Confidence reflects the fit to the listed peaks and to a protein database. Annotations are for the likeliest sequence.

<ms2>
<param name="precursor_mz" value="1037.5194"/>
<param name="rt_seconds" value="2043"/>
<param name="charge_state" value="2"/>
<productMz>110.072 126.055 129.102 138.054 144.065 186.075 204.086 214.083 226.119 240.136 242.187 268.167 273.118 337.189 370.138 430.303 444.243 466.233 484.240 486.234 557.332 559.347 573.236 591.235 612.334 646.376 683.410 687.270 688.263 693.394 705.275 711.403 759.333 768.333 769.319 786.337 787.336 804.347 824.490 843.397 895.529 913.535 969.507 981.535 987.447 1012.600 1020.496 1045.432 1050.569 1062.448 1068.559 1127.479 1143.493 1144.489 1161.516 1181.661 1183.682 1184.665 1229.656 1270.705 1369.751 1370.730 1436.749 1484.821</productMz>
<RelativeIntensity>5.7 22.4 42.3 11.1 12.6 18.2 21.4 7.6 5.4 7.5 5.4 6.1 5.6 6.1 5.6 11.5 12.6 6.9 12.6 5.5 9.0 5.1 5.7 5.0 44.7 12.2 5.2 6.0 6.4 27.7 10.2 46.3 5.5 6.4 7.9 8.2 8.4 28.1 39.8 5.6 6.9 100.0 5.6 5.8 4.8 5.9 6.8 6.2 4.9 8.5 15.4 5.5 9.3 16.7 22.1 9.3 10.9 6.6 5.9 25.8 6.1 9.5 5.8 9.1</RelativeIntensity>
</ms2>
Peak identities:
| m/z | ion |
|---|---|
| 913.535 | y9 |
| 612.334 | int PGLSEK |
| 804.347 | b9 |
| 1270.705 | y13 |
| 1161.516 | b13 |
| 1144.489 | b13-NH3 |
| 484.240 | int PGLSE |
| 444.243 | int SEKV |
| 646.376 | y6 |
| 430.303 | y4 |
| 1183.682 | y12 |
| 705.275 | b8 |
| 1143.493 | b13-H2O |
| 1062.448 | b12 |
| 787.336 | b9-NH3 |
| 786.337 | b9-H2O |
| 214.083 | b3-H2O |
| 895.529 | y9-H2O |
| 688.263 | b8-NH3 |
| 1045.432 | b12-NH3 |
| 1369.751 | y14 |
| 268.167 | int PGL |
| 687.270 | b8-H2O |
| 1012.600 | y10 |
| 573.236 | b7-H2O |
| 273.118 | int SGQ |
| 559.347 | y5 |
| 591.235 | b7 |
Putative peptide: SSGSSGQNVSGNVPGLSEKVLA
Probability correct: 90%
PTMs: none | Calculated mass: 2073.0338 Da | Explained intensity: 49% | Cleavages seen: 9 of 21 | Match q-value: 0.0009 | Organism: Diaphorina citri | Precursor neutral mass: 2073.024 Da | Residues the ladder does not order: S1-Q7, G11-N12, P14-L16, K19-A22

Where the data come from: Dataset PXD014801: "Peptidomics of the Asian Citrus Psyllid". Source organism: Diaphorina citri. Undigested sample; no protease applied. Acquired on Orbitrap Fusion Lumos.